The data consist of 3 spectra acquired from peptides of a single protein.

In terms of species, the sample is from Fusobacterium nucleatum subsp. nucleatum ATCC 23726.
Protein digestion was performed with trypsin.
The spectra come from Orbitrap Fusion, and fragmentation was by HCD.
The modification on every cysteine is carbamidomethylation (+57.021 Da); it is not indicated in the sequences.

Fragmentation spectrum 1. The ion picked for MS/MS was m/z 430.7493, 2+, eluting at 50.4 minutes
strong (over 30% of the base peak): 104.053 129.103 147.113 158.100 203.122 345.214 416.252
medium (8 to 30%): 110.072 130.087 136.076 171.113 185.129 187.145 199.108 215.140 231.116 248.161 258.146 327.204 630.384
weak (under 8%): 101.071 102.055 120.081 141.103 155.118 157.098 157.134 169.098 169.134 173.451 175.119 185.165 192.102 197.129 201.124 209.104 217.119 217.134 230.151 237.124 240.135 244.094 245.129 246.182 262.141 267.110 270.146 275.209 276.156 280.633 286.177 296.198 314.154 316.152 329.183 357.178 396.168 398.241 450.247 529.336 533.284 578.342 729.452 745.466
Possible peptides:
1. MVTIAPTK (99%)
Labelled peaks:
203.12  a2
345.21  y3
129.10  y1-18
416.25  y4
104.05  immonium M
147.11  y1
248.16  y2
187.15  internal TI-28
630.38  y6
130.09  y1-17
215.14  internal TI
327.20  y3-18
231.12  b2
199.11  internal PT
171.11  internal PT-28
185.13  internal IA
230.15  y2-18
169.10  internal AP
201.12  internal VT
270.15  internal APT
398.24  y4-18
529.34  y5
157.13  internal IA-28
141.10  internal AP-28
729.45  y7
286.18  internal TIA
197.13  internal TI-18
314.15  b3-18

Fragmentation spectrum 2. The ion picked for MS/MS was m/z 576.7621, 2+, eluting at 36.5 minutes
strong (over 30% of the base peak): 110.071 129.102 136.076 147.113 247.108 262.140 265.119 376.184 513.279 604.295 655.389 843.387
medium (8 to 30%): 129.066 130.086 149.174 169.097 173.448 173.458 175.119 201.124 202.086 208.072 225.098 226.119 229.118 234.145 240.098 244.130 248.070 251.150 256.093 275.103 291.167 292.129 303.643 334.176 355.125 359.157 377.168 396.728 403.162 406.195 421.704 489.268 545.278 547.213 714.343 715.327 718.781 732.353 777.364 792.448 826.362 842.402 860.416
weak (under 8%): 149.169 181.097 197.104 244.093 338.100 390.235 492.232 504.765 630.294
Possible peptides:
1. EYQQDLNDK (99%)
Labelled peaks:
265.12  a2
129.10  y1-18
136.08  immonium Y
262.14  y2
147.11  y1
376.18  y3
843.39  y7-17
604.30  y5
715.33  y6-17
489.27  y4
275.10  b2-18
732.35  y6
403.16  b3-18
130.09  y1-17
359.16  y3-17
421.70  y7-18^2
292.13  internal YQ
201.12  internal DL-28
244.13  y2-18
860.42  y7
714.34  y6-18
229.12  internal DL
842.40  y7-18
244.09  internal QD

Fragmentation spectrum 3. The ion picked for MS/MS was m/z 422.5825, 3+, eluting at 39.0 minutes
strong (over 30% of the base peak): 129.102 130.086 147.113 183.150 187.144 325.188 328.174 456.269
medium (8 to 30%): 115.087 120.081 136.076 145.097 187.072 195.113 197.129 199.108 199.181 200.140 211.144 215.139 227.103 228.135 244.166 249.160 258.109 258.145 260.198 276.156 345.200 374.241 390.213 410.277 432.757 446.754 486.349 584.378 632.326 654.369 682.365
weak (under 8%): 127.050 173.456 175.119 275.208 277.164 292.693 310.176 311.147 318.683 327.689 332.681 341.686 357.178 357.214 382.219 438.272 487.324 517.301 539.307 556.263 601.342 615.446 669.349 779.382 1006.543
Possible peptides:
1. GNRKPEPLNIK (99%)
Labelled peaks:
129.10  y1-18
147.11  y1
325.19  internal PLN
130.09  y1-17
328.17  b3
456.27  b4
682.37  b6
584.38  y5
374.24  y3
654.37  a6
244.17  y4^2
260.20  y2
390.21  b7^2
446.75  b8^2
487.32  y4
357.21  y6^2
341.69  b6^2
438.27  internal PLNI
292.69  y5^2
311.15  b3-17
1006.54  b9
277.16  b5^2
332.68  b6-18^2

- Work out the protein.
  YARHG domain-containing protein (HMPREF0397_1238, D5RDF3).

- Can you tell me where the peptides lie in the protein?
  GNRKPEPLNIK (95-105), MVTIAPTK (234-241), EYQQDLNDK (326-334).

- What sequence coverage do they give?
  covered=28; length=395 residues; coverage=7%